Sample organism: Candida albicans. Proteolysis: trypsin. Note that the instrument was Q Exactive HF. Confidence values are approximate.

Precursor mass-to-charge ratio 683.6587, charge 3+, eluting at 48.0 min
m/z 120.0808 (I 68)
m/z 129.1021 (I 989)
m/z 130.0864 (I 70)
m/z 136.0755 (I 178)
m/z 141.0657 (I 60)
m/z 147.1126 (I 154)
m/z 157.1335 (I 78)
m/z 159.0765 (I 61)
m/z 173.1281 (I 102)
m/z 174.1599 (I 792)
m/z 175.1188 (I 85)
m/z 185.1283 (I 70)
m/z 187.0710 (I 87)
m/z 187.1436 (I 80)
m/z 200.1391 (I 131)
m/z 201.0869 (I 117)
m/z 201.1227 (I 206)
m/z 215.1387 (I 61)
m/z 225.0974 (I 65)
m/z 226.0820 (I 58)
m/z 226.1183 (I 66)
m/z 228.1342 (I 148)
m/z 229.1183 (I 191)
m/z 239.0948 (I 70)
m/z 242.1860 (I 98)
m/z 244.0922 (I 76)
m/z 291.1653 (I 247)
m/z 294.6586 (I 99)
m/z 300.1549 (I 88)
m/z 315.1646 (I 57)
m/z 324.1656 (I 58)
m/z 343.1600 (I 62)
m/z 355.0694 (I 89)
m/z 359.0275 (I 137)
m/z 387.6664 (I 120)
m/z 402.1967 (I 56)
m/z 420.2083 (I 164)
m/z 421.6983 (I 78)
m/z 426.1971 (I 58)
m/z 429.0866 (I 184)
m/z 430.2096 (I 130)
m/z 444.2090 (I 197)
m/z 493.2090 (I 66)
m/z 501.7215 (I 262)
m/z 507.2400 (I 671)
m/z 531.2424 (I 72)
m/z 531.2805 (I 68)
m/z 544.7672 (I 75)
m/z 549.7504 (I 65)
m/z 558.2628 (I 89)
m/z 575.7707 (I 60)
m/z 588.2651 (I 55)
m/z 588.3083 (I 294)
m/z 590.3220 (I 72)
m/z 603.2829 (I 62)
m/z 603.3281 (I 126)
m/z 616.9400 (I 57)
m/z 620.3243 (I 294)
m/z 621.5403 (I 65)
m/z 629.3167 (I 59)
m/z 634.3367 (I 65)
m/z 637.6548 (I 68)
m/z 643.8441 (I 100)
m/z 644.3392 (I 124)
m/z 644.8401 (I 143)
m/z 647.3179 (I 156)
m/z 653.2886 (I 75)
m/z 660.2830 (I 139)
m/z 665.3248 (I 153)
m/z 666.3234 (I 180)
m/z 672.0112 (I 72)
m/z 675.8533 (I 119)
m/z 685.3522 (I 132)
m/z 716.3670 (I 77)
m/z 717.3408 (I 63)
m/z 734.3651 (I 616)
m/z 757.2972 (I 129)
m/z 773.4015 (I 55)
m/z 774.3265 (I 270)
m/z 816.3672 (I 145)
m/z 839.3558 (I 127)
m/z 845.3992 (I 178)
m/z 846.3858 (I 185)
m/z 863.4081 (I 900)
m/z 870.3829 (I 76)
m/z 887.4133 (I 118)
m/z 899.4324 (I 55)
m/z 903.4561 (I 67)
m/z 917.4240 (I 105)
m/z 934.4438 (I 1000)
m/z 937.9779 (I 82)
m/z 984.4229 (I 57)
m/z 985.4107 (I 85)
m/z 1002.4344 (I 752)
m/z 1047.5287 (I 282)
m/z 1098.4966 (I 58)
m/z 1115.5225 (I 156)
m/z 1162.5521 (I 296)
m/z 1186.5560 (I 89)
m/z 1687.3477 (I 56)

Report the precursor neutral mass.
The m/z less the proton mass (1.00728), all multiplied by 3, is 2047.954 Da.

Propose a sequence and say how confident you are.
* ADKESENLDLAENLSEGSK, probability 99%

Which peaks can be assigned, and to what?
129.10 is y1-H2O; 130.09 is y1-NH3; 147.11 is y1; 157.13 is int. LA-CO; 159.08 is a2; 173.13 is int. LS-CO; 185.13 is int. LA; 187.07 is b2; 200.14 is int. NL-CO; 201.09 is int. AE; 201.12 is int. LS; 226.08 is int. EN-H2O; 228.13 is int. NL; 229.12 is int. LD; 244.09 is int. EN; 291.17 is y3; 300.15 is int. DLA; 315.16 is b3; 343.16 is int. NLD; 387.67 is b7++; 402.20 is y4-H2O; 420.21 is y4; 426.20 is b4-H2O; 444.21 is b4; 493.21 is b9-NH3++; 501.72 is b9++; 507.24 is y5; 531.24 is b5; 549.75 is b10-NH3++; 558.26 is b10++; 620.32 is y6; 629.32 is y12-H2O++; 660.28 is b6; 717.34 is y7-NH3; 734.37 is y7; 757.30 is b7-NH3; 774.33 is b7; 845.40 is y8-H2O; 846.39 is y8-NH3; 863.41 is y8; 870.38 is b8-NH3; 887.41 is b8; 917.42 is y9-NH3; 934.44 is y9; 984.42 is b9-H2O; 985.41 is b9-NH3; 1002.43 is b9; 1047.53 is y10; 1098.50 is b10-NH3; 1115.52 is b10; 1162.55 is y11; 1186.56 is b11

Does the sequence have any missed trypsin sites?
1, namely after K3.

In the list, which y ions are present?
y1, y3, y4, y5, y6, y7, y8, y9, y10 and y11.

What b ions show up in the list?
b2, b3, b4, b5, b6, b7, b8, b9, b10 and b11.